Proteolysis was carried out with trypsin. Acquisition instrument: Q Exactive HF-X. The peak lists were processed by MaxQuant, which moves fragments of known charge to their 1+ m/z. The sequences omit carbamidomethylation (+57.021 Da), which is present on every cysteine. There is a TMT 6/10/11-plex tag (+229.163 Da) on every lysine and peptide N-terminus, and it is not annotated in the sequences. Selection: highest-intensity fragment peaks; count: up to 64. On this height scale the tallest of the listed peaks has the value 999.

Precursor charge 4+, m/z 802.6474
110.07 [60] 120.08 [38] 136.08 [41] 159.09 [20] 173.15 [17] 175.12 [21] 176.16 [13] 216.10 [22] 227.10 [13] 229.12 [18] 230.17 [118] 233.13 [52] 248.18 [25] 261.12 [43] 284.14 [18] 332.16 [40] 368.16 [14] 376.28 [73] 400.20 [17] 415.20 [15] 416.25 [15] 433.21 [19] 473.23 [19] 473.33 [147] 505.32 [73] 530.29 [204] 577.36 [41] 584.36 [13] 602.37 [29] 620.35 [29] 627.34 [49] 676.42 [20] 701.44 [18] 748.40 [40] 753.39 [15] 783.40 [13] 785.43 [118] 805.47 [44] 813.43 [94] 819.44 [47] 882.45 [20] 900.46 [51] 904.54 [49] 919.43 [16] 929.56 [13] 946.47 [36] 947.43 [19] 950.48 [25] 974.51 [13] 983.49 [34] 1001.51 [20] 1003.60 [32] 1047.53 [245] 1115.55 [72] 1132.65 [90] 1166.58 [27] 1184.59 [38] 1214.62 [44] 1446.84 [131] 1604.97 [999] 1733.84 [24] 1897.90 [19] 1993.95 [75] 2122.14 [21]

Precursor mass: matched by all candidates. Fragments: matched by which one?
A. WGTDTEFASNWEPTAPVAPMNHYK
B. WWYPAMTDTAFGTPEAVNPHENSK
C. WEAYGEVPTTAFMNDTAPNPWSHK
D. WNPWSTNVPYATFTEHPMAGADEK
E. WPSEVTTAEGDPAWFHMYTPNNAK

Candidate D: WNPWSTNVPYATFTEHPMAGADEK. Totals of matched b and y ions: 3 for A, 3 for B, 2 for C, 18 for D and 2 for E.

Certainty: very strong, 99%
Peak identities: 376.28 y1, 505.32 y2, 620.35 y3, 748.40 y5, 819.44 y6, 950.48 y7, 1047.53 y8, 1184.59 y9, 1733.84 y14, 1993.95 y16, 416.25 b1, 530.29 b2, 627.34 b3, 813.43 b4, 900.46 b5, 1001.51 b6, 1115.55 b7, 1214.62 b8, 1166.58 y9-H2O, 882.45 b5-H2O, 983.49 b6-H2O, 785.43 a4, 332.16 internal PYA, 368.16 internal TEH, 433.21 internal PYAT, 110.07 immonium H, 120.08 immonium F, 136.08 immonium Y, 159.09 immonium W, 230.17 intact tag